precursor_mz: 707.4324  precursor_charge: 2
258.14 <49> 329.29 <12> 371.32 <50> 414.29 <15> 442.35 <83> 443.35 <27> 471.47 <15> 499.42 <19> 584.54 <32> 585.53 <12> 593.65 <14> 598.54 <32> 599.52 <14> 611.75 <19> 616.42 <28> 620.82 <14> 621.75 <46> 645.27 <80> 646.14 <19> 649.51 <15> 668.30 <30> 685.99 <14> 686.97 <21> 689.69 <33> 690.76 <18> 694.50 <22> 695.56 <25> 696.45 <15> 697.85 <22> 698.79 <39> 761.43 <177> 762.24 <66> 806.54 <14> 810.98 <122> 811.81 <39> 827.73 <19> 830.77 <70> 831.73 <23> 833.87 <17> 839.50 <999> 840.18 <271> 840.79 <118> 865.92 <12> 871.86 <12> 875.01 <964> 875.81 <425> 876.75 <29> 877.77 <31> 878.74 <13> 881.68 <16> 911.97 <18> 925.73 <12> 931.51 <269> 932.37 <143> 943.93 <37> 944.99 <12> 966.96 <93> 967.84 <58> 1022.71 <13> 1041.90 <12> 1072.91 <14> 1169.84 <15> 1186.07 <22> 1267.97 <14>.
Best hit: VELELGSTLVLLK
Confidence: probable
PTMs: none; Share of listed intensity explained: 5%; Order taken from the database: V1-E2, L3-E4, G6-K13
Peak annotations:
258.14 <49>(?) 329.29 <12>(?) 371.32 <50>(?) 414.29 <15>(?) 442.35 <83>(?) 443.35 <27>(?) 471.47 <15>(?) 499.42 <19>(?) 584.54 <32>(b5) 585.53 <12>(?) 593.65 <14>(?) 598.54 <32>(?) 599.52 <14>(?) 611.75 <19>(?) 616.42 <28>(?) 620.82 <14>(?) 621.75 <46>(?) 645.27 <80>(?) 646.14 <19>(?) 649.51 <15>(?) 668.30 <30>(?) 685.99 <14>(?) 686.97 <21>(?) 689.69 <33>(?) 690.76 <18>(?) 694.50 <22>(?) 695.56 <25>(?) 696.45 <15>(?) 697.85 <22>(?) 698.79 <39>(precursor-H2O^2) 761.43 <177>(?) 762.24 <66>(?) 806.54 <14>(?) 810.98 <122>(?) 811.81 <39>(?) 827.73 <19>(?) 830.77 <70>(y8) 831.73 <23>(y8+i) 833.87 <17>(?) 839.50 <999>(?) 840.18 <271>(?) 840.79 <118>(?) 865.92 <12>(?) 871.86 <12>(?) 875.01 <964>(?) 875.81 <425>(?) 876.75 <29>(?) 877.77 <31>(?) 878.74 <13>(?) 881.68 <16>(?) 911.97 <18>(?) 925.73 <12>(?) 931.51 <269>(?) 932.37 <143>(?) 943.93 <37>(y9) 944.99 <12>(y9+i) 966.96 <93>(?) 967.84 <58>(?) 1022.71 <13>(?) 1041.90 <12>(?) 1072.91 <14>(?) 1169.84 <15>(?) 1186.07 <22>(y11) 1267.97 <14>(?).

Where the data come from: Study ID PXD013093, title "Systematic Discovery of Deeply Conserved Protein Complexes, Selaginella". Sample species: Selaginella moellendorffii. Sample details: run type: fraction series; material: green tissue; extract: native protein extract, size exclusion chromatography; fraction: SEC fraction 23. Digestion was done with trypsin. Data acquired on Orbitrap Fusion Lumos. Fragment m/z values are accurate only to about 0.5.